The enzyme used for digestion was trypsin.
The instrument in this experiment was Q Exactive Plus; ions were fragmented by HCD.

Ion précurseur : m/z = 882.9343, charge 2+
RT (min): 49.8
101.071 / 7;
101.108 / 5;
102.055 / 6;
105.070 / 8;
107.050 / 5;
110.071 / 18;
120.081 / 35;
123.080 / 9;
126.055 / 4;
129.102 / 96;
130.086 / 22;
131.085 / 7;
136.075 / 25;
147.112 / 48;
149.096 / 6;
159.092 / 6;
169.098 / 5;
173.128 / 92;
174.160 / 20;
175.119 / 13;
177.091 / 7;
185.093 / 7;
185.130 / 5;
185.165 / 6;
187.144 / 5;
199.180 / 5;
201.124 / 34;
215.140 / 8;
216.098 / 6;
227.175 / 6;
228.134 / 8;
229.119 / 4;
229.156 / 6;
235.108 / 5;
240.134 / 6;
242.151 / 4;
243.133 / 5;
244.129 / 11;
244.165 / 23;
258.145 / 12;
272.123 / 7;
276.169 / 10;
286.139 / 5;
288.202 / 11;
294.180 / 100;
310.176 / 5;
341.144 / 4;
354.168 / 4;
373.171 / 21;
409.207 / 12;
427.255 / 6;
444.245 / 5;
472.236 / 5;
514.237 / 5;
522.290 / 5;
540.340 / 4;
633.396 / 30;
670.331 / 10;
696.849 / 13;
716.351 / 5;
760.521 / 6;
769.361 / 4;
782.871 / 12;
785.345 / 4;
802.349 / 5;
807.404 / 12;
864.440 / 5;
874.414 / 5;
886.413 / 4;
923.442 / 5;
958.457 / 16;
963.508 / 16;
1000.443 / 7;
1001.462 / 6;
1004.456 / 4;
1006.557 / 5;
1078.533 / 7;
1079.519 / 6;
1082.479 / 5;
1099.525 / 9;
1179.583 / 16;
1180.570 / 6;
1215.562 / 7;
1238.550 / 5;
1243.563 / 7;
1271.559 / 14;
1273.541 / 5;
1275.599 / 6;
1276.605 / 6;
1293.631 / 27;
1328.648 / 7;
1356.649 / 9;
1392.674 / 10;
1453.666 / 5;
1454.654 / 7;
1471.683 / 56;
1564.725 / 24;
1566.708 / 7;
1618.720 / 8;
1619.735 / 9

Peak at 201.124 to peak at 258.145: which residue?
The spacing comes out at 57.021. That corresponds to glycine (G), residue mass 57.021.

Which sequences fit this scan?
TVGDVNTDRPGMLDFK
Confidence: 0.99

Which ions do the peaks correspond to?
- y1 +K, 147.112
- y2 +F, 294.180
- y3 +D, 409.207
- y4 +L, 522.290
- y7 +PGM, 807.404
- y8 +R, 963.508
- y9 +D, 1078.533
- y10 +T, 1179.583
- y11 +N, 1293.631
- y12 +V, 1392.674
- y12 2+, 696.849
- y14 +GD, 1564.725
- y14 2+, 782.871
- b2 +TV, 201.124
- b3 +G, 258.145
- b4 +D, 373.171
- b5 +V, 472.236
- b8 +NTD, 802.349
- b9 +R, 958.457
- b12 +PGM, 1243.563
- b13 +L, 1356.649
- b14 +D, 1471.683
- y1-H2O, 129.102
- y1-NH3, 130.086
- y2-H2O, 276.169
- y11-H2O, 1275.599
- y11-NH3, 1276.605
- b3-H2O, 240.134
- b14-H2O, 1453.666
- b14-NH3, 1454.654
- a2, 173.128
- a5, 444.245
- parent-NH3 2+, 874.414
- internal NT, 216.098
- internal LD, 229.119
- internal VGD, 272.123
- imm. K, 101.108
- imm. F, 120.081

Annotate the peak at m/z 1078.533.
m/z 1078.533 is y9: the last 9 residues (DRPGMLDFK), charge 1+.

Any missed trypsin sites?
Zero.

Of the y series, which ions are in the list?
y1, y2, y3, y4, y7, y8, y9, y10, y11, y12 and y14.